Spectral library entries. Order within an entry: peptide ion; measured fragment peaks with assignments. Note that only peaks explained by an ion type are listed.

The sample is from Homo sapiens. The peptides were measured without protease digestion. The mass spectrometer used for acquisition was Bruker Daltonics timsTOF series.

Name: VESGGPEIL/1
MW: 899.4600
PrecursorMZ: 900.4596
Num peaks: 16
284.12 7 int(GPE)
340.18 23 int(PEI)
341.14 8 int(GGPE)
397.21 10 int(GPEI)
471.27 51 y4
510.28 12 y5-H2O
585.32 14 y6
628.29 25 a7
638.27 34 b7-H2O
656.28 100 b7
672.35 34 y7
741.37 48 a8
751.35 21 b8-H2O
769.36 78 b8
801.40 12 y8
882.45 25 p-H2O
How sure: confident